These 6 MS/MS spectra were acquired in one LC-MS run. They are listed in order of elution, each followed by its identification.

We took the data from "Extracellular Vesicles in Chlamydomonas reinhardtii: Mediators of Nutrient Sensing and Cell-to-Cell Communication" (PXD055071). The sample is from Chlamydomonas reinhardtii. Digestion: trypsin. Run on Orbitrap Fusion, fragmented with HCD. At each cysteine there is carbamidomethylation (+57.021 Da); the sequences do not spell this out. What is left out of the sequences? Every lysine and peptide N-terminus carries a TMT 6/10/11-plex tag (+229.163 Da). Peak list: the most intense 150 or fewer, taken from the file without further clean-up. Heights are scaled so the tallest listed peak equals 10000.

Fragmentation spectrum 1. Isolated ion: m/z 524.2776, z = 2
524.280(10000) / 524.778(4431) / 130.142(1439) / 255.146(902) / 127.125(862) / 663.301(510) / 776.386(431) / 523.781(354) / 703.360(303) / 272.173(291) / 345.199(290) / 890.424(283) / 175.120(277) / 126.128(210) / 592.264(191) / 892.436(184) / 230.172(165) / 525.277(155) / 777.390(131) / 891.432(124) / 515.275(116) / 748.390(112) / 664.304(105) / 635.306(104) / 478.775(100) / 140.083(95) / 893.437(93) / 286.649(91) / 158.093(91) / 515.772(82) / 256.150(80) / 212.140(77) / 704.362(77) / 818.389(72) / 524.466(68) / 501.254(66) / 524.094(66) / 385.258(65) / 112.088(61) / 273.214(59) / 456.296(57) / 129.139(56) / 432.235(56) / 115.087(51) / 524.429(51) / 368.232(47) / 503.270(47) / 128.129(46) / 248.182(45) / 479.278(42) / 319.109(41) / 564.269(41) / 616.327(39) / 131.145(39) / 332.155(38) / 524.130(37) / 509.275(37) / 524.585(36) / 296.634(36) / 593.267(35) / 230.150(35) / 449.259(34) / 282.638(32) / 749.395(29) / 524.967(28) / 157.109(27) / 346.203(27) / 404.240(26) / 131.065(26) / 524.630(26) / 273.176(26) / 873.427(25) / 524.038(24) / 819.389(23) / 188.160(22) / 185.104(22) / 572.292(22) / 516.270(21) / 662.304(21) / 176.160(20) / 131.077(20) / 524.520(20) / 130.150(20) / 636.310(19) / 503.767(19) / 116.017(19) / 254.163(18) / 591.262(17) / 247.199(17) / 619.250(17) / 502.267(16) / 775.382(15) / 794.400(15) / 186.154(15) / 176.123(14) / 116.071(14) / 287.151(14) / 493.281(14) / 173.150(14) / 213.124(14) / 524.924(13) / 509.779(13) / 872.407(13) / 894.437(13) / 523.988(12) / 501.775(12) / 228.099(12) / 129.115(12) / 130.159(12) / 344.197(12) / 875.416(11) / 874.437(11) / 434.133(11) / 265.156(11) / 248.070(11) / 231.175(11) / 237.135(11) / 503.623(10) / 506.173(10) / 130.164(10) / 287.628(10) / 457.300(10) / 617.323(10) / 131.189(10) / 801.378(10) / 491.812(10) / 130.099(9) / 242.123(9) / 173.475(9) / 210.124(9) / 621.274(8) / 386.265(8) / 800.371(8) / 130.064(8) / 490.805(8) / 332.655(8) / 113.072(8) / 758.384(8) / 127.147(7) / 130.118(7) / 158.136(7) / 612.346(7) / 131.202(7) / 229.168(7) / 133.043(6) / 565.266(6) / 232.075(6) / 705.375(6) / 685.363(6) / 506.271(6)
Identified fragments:
175.120: y1 +R
272.173: y2 +P
385.258: y3 +L
456.296: y4 +A
616.327: y5 +C
703.360: y6 +S
345.199: b1 +D
432.235: b2 +S
592.264: b3 +C
663.301: b4 +A
776.386: b5 +L
157.109: y1-H2O
158.093: y1-NH3
254.163: y2-H2O
255.146: y2-NH3
368.232: y3-NH3
404.240: a2
564.269: a3
635.306: a4
748.390: a5
515.275: precursor-H2O++
524.280: precursor++
232.075: int(CA)
248.070: int(SC)
319.109: int(SCA)
112.088: imm R-NH3
129.115: imm R
133.043: imm C(cam)
230.172: tag ion
126.128: tag reporter
127.125: tag reporter
128.129: tag reporter
129.139: tag reporter
130.142: tag reporter
131.145: tag reporter
176.123: y1 iso1
231.175: tag ion iso1
256.150: y2-NH3 iso1
273.176: y2 iso1
346.203: b1 iso1
457.300: y4 iso1
515.772: precursor-H2O++ iso1
516.270: precursor-H2O++ iso2
593.267: b3 iso1
636.310: a4 iso1
664.304: b4 iso1
704.362: y6 iso1
749.395: a5 iso1
777.390: b5 iso1
Matches: {"DSCALPR": 0.99}
Modifications: only the fixed ones
Calculated mass: 1046.5382 Da
Protein match: Kazal-like domain-containing protein (CHLRE_14g632450v5, A0A2K3CYT0)

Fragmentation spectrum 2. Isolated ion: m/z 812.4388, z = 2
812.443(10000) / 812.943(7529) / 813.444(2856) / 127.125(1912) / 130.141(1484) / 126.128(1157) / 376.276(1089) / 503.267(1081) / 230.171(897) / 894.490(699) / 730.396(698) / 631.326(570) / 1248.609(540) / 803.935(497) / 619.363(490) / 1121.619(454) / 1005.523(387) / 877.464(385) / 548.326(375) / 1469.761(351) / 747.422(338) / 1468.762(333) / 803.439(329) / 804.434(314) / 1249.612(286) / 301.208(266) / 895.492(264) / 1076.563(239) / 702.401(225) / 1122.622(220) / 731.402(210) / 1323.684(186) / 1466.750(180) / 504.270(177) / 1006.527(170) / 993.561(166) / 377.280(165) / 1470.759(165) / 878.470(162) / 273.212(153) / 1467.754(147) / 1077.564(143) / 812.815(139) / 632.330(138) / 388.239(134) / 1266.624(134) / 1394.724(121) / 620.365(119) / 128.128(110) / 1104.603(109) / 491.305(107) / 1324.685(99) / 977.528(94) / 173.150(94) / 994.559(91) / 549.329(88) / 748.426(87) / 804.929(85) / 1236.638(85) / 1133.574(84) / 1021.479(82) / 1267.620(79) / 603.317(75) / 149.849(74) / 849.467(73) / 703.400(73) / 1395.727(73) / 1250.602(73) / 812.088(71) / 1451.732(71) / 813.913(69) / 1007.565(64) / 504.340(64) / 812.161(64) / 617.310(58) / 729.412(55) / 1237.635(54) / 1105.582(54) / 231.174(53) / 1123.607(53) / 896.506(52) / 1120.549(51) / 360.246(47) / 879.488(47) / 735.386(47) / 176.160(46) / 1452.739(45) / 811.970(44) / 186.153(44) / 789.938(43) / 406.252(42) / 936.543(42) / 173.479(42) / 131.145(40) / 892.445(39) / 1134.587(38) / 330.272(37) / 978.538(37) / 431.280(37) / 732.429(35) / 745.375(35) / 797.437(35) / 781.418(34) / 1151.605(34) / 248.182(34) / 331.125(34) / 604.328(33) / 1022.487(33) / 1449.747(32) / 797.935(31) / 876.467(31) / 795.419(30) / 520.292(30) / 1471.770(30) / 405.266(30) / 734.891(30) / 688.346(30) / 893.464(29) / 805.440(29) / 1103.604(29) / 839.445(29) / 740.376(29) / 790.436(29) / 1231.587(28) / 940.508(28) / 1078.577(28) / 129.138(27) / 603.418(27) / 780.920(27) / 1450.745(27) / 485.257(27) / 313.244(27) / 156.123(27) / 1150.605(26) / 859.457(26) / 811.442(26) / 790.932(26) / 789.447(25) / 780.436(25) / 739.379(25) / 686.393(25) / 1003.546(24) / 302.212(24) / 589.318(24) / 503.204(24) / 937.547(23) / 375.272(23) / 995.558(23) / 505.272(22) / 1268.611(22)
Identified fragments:
376.276: y1 +K
504.340: y2 +Q
936.543: y6
1007.565: y7 +A
617.310: b5
688.346: b6 +A
745.375: b7 +G
892.445: b8 +F
1021.479: b9 +E
1120.549: b10 +V
1248.609: b11 +Q
1231.587: b11-NH3
589.318: a5
803.439: precursor-H2O++
803.935: precursor-NH3++
812.443: precursor++
331.125: int(GSGE)
230.171: tag ion
126.128: tag reporter
127.125: tag reporter
128.128: tag reporter
129.138: tag reporter
130.141: tag reporter
131.145: tag reporter
231.174: tag ion iso1
377.280: y1 iso1
804.434: precursor-NH3++ iso1
804.929: precursor-NH3++ iso2
812.943: precursor++ iso1
813.444: precursor++ iso2
937.547: y6 iso1
1022.487: b9 iso1
1249.612: b11 iso1
Matches: {"GGSGEAGFEVQK": 0.90}
Modifications: only the fixed ones
Calculated mass: 1622.8670 Da
Protein match: Uncharacterized protein (CHLRE_01g058886v5, A0A2K3E8F6)

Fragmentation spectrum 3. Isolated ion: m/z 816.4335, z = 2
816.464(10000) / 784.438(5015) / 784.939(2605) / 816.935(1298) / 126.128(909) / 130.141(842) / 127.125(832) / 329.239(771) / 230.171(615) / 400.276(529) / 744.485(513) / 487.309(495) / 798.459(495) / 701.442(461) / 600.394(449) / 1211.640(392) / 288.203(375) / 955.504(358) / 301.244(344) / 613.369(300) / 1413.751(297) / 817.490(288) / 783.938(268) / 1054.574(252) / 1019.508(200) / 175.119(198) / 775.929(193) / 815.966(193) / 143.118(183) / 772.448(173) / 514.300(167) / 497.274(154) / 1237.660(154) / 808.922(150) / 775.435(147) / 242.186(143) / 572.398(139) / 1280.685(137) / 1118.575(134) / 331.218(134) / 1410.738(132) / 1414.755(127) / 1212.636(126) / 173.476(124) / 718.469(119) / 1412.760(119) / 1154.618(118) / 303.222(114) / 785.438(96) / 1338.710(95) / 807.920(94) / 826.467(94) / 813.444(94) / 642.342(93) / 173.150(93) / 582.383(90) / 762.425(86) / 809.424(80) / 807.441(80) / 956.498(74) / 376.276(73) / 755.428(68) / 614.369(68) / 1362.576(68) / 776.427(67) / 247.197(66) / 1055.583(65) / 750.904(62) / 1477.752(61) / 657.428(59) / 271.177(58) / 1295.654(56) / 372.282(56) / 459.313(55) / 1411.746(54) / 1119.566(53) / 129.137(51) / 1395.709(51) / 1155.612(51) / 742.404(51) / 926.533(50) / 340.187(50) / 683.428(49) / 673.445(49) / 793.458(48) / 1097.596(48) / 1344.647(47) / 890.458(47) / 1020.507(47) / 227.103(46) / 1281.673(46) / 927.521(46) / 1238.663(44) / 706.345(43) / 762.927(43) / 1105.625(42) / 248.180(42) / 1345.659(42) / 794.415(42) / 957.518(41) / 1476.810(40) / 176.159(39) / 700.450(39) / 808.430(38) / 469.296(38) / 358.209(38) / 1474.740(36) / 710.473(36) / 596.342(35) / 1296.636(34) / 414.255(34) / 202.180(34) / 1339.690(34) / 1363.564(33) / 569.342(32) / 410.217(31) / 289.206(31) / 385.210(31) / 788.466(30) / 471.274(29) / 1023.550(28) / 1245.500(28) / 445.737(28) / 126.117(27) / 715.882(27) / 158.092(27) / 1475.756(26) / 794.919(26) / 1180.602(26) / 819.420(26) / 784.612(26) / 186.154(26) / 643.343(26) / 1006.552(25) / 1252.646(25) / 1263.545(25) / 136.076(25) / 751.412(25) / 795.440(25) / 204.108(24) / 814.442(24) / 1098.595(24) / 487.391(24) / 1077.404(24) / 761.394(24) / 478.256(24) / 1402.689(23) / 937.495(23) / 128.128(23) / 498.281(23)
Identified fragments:
175.119: y1 +R
288.203: y2 +L
514.300: y4 +PE
613.369: y5 +V
742.404: y6 +E
813.444: y7 +A
926.533: y8 +L
1097.596: y10 +GN
1154.618: y11 +G
331.218: b1 +T
478.256: b2 +M(ox)
706.345: b5 +GGN
819.420: b6 +L
890.458: b7 +A
1019.508: b8 +E
1118.575: b9 +V
158.092: y1-NH3
271.177: y2-NH3
497.274: y4-NH3
596.342: y5-NH3
795.440: y7-H2O
1023.550: y9-NH3
1237.660: y12-CH4SO
414.255: b2-CH4SO
471.274: b3-CH4SO
642.342: b5-CH4SO
755.428: b6-CH4SO
826.467: b7-CH4SO
955.504: b8-CH4SO
1054.574: b9-CH4SO
303.222: a1
784.438: precursor-CH4SO++
807.920: precursor-NH3++
230.171: tag ion
126.117: tag reporter
126.128: tag reporter
127.125: tag reporter
128.128: tag reporter
129.137: tag reporter
130.141: tag reporter
289.206: y2 iso1
498.281: y4-NH3 iso1
614.369: y5 iso1
643.343: b5-CH4SO iso1
784.939: precursor-CH4SO++ iso1
785.438: precursor-CH4SO++ iso2
814.442: y7 iso1
1020.507: b8 iso1
1055.583: b9-CH4SO iso1
1098.595: y10 iso1
1155.612: y11 iso1
1238.663: y12-CH4SO iso1
Matches: {"TM(ox)GGNLAEVPELR": 0.90}
Modifications: oxidation on M2
Calculated mass: 1630.8551 Da
Protein match: dihydroxy-acid dehydratase (CHLRE_03g206600v5, A8IX80)

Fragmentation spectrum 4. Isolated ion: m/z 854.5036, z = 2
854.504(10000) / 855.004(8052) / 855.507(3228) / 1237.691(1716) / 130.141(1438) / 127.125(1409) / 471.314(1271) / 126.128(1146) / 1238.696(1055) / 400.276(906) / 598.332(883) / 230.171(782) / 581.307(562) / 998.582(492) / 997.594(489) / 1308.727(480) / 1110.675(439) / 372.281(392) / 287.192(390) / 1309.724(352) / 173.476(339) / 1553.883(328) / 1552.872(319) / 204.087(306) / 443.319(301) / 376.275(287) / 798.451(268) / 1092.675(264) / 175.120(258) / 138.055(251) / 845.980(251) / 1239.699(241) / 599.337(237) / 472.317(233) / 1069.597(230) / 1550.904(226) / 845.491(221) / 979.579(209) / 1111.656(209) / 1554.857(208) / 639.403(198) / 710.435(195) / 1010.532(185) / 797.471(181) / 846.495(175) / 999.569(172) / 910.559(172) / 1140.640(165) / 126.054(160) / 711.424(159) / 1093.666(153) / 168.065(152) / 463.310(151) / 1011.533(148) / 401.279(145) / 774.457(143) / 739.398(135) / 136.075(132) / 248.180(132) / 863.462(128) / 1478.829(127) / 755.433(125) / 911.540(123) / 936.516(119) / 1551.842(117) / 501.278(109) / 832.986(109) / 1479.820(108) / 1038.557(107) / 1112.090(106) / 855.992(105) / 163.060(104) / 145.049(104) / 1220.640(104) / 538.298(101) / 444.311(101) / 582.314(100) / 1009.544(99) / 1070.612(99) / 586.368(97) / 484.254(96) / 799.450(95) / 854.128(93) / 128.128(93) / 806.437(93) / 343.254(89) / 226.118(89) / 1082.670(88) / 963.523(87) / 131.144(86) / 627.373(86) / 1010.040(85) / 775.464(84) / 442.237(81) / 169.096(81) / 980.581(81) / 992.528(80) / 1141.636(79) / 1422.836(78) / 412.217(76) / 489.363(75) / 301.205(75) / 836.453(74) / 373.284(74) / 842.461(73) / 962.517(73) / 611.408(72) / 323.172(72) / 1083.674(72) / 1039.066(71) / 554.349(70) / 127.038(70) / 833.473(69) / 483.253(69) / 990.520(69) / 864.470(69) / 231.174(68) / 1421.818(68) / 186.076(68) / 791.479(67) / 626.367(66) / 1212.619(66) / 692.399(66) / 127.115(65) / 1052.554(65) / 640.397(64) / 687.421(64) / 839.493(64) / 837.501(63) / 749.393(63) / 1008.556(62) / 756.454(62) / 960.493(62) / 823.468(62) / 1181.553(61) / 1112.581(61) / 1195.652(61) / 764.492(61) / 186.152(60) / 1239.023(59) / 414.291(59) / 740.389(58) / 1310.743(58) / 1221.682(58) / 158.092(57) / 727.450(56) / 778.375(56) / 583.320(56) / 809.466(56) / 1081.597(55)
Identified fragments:
175.120: y1 +R
501.278: y4 +PQT
598.332: y5 +P
711.424: y6 +L
798.451: y7 +S
911.540: y8 +L
1069.597: y10 +AS
1140.640: y11 +A
1237.691: y12 +P
1308.727: y13 +A
1421.818: y14 +L
287.192: b1 +G
400.276: b2 +L
471.314: b3 +A
639.403: b5 +PA
710.435: b6 +A
797.471: b7 +S
910.559: b8 +L
997.594: b9 +S
1110.675: b10 +L
158.092: y1-NH3
484.254: y4-NH3
581.307: y5-NH3
979.579: b9-H2O
1092.675: b10-H2O
372.281: a2
443.319: a3
611.408: a5
845.491: precursor-H2O++
845.980: precursor-NH3++
854.504: precursor++
169.096: int(AP)
226.118: int(PQ)
323.172: int(PPQ)
230.171: tag ion
126.128: tag reporter
127.125: tag reporter
128.128: tag reporter
130.141: tag reporter
131.144: tag reporter
231.174: tag ion iso1
373.284: a2 iso1
401.279: b2 iso1
472.317: b3 iso1
582.314: y5-NH3 iso1
583.320: y5-NH3 iso2
599.337: y5 iso1
799.450: y7 iso1
855.004: precursor++ iso1
855.507: precursor++ iso2
980.581: b9-H2O iso1
1141.636: y11 iso1
1238.696: y12 iso1
1239.699: y12 iso2
1309.724: y13 iso1
Matches: {"GLAPAASLSLPPQTR": 0.99}
Modifications: only the fixed ones
Calculated mass: 1706.9882 Da
Protein match: Chitinase (CHLRE_10g458350v5, A0A2K3DBP7)

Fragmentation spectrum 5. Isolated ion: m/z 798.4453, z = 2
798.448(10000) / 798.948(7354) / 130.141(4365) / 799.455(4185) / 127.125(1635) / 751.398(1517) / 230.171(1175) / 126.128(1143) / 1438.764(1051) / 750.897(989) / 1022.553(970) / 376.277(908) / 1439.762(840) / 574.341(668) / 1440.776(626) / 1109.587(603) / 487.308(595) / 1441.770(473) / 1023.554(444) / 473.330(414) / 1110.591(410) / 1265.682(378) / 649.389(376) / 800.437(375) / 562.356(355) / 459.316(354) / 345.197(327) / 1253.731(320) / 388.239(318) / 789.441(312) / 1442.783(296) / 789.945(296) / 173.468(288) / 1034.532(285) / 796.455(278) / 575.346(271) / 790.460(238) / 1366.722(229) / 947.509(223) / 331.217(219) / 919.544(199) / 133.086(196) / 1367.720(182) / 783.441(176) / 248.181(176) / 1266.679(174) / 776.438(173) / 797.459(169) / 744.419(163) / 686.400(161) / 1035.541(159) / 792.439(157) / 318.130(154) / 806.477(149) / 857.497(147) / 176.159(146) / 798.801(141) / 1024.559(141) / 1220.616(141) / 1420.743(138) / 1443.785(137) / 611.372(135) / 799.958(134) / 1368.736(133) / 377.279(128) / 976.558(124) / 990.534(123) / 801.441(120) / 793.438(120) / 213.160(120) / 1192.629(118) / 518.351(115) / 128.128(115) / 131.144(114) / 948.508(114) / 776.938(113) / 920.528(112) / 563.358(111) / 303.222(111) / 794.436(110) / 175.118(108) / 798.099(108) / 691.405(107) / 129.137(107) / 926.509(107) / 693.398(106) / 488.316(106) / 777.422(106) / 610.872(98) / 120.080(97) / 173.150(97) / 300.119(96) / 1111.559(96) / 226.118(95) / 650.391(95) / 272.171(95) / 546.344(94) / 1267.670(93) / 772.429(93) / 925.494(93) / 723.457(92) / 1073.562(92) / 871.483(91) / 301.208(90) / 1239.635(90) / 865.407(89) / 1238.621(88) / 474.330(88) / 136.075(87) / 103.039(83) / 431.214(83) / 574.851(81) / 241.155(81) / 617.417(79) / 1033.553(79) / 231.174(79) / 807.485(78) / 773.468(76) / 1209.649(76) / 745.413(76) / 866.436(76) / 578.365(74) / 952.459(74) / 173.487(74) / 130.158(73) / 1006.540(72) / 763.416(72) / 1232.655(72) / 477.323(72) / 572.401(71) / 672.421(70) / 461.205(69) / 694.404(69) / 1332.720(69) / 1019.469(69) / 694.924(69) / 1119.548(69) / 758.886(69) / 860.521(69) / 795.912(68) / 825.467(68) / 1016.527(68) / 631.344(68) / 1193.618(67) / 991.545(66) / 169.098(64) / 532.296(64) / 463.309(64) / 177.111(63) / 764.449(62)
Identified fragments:
376.277: y1 +K
562.356: y2 +W
649.389: y3 +S
796.455: y4 +F
925.494: y5 +E
1022.553: y6 +P
1109.587: y7 +S
1265.682: y9 +GV
331.217: b1 +T
388.239: b2 +G
487.308: b3 +V
574.341: b4 +S
800.437: b6 +PE
947.509: b7 +F
1034.532: b8 +S
1220.616: b9 +W
1016.527: b8-H2O
303.222: a1
459.316: a3
546.344: a4
1006.540: a8
1192.629: a9
789.441: precursor-H2O++
798.448: precursor++
461.205: int(SPEF)
120.080: imm F
230.171: tag ion
126.128: tag reporter
127.125: tag reporter
128.128: tag reporter
129.137: tag reporter
130.141: tag reporter
131.144: tag reporter
231.174: tag ion iso1
377.279: y1 iso1
563.358: y2 iso1
575.346: b4 iso1
650.391: y3 iso1
789.945: precursor-H2O++ iso1
797.459: y4 iso1
798.948: precursor++ iso1
799.455: precursor++ iso2
799.958: precursor++ iso3
801.441: b6 iso1
948.508: b7 iso1
1023.554: y6 iso1
1024.559: y6 iso2
1035.541: b8 iso1
1110.591: y7 iso1
1266.679: y9 iso1
Matches: {"TGVSPEFSWK": 0.99}
Modifications: only the fixed ones
Calculated mass: 1594.8761 Da
Protein match: NAD(P)-binding domain-containing protein (CHLRE_06g279850v5, A0A2K3DPM9)

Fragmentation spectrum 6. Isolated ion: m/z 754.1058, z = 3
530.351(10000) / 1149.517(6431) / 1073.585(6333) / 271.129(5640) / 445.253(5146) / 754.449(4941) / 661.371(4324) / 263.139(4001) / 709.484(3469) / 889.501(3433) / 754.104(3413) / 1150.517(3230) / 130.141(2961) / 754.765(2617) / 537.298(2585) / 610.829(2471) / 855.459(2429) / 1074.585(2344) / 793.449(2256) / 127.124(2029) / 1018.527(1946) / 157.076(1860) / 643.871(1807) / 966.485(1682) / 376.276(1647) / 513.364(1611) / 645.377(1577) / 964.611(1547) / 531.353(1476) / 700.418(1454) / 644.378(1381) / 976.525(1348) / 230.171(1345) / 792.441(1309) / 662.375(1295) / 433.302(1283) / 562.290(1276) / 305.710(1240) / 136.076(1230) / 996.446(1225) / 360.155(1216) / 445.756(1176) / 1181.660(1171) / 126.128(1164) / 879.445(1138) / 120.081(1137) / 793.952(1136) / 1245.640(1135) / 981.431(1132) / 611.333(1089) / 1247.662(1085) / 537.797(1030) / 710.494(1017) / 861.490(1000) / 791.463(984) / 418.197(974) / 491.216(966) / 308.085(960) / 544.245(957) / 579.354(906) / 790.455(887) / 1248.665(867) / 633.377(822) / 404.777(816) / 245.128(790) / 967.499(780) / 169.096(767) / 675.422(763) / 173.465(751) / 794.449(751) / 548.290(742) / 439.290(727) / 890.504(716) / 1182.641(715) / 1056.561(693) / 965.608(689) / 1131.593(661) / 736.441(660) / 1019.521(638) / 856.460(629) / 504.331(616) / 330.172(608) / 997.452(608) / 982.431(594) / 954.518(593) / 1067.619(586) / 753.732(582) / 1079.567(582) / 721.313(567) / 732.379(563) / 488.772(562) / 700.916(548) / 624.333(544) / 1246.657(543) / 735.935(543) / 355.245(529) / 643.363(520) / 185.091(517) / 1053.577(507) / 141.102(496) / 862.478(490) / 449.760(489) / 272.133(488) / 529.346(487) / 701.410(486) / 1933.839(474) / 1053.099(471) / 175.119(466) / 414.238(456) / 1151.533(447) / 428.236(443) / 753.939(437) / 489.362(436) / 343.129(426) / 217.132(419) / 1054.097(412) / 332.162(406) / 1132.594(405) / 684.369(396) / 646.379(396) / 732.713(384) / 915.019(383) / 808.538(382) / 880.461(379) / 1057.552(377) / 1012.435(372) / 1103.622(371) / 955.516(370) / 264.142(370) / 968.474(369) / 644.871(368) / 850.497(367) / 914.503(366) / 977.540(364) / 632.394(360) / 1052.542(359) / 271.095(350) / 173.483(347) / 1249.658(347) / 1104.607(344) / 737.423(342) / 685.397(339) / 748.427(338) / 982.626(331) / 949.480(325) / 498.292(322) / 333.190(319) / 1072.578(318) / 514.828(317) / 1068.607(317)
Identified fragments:
376.276: y1 +K
433.302: y2 +G
675.422: y4 +LE
790.455: y5 +D
861.490: y6 +A
1103.622: y8 +EL
514.828: b5++
579.354: b6++ +E
643.871: b7++ +E
700.418: b8++ +L
735.935: b9++ +A
793.449: b10++ +D
914.503: b12++ +LE
748.427: precursor-NH3+++
754.104: precursor+++
230.171: tag ion
126.128: tag reporter
127.124: tag reporter
130.141: tag reporter
644.378: b7++ iso1
700.916: b8++ iso1
736.441: b9++ iso1
793.952: b10++ iso1
794.449: b10++ iso2
Matches: {"KQALEEELADLEGK": 0.90}
Modifications: only the fixed ones
Calculated mass: 2259.2931 Da
Protein match: Dynein-1-beta heavy chain, flagellar inner arm I1 complex (DHC10, Q9MBF8)